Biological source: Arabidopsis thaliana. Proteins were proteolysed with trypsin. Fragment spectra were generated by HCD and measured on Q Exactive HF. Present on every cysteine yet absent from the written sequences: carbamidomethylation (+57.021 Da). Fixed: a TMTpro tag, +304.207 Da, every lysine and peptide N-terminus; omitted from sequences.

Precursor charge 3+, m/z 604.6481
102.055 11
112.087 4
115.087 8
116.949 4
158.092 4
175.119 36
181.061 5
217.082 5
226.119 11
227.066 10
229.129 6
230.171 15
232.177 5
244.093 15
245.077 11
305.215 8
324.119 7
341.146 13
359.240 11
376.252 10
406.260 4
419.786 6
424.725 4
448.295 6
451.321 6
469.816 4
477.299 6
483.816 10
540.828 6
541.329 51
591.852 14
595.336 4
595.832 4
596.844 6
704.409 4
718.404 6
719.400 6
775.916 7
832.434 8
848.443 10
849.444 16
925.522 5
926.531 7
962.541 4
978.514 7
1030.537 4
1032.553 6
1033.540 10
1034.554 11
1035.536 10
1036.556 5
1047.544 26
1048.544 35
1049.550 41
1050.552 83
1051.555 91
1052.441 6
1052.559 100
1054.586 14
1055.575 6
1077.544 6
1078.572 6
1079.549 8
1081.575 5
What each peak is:
b1 +T: 406.260
b2^2 +K: 419.786
b3^2 +G: 448.295
b4^2 +A: 483.816
b5^2 +D: 541.329
b8^2 +EPQ: 718.404
b9^2 +D: 775.916
y2-18: 244.093
y2-17: 245.077
b6-18^2: 596.844
imm E: 102.055
whole tag: 305.215
Sequences that fit:
* TKGADEPQDEN [probable]
Elemental formula: C63[13C]14H124N16[15N]4O29; Matched intensity: 16%; Bonds covered: 7 of 10